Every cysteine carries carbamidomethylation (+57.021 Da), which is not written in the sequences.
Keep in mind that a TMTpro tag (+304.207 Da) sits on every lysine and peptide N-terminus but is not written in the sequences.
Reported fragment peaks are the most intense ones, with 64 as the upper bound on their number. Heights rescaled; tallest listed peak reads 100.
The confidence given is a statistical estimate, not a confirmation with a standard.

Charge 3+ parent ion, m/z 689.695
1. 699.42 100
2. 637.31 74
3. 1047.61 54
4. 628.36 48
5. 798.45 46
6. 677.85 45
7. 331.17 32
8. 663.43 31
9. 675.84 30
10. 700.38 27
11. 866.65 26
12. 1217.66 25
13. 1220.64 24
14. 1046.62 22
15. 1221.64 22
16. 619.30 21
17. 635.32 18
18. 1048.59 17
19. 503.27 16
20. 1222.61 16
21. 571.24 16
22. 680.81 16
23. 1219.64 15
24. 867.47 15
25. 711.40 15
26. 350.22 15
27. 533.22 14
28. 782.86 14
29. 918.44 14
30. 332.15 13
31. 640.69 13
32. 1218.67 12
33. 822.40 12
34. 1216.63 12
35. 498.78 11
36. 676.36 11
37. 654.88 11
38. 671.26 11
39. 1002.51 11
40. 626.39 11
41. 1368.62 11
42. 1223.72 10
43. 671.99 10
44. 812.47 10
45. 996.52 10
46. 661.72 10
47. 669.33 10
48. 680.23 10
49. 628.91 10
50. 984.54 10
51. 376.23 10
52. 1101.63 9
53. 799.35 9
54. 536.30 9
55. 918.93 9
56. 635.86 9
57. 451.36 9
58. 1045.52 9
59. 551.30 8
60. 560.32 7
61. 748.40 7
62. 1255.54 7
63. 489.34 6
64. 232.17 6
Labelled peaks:
y2: 232.17
y5: 503.27
y7: 699.42
y7 2+: 350.22
y8: 812.47
y10: 984.54
y11 2+: 536.30
y13 2+: 635.32
b3: 711.40
b4: 798.45
b6: 996.52
b9: 1255.54
b9 2+: 628.36
b10: 1368.62
b12 2+: 782.86
b15 2+: 918.44
b9-H2O 2+: 619.30
b10-H2O 2+: 675.84
y7 13C: 700.38
b4 13C: 799.35
Suggested sequence: QYDSPTSDGLPVTGIGR
Conf.: very high
Modifications: only the fixed ones
Elemental formula: C83[13C]7H144N22[15N]2O31
Backbone bonds with an ion: 8 of 16
Specificity: one end was not made by the enzyme
Residues whose order the peaks leave open: Q1-D3, P5-T6, D8-G9, P11-V12, T13-I15, G16-R17

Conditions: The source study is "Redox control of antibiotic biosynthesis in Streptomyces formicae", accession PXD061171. The sample is from Streptomyces formicae. Sample conditions: material: whole-cell biomass; medium: SFM agar; time: 5 days growth. Digestion: trypsin. How were the spectra acquired? On Orbitrap Eclipse, using CID. Fragment masses are of low resolution, good to about 0.5 m/z.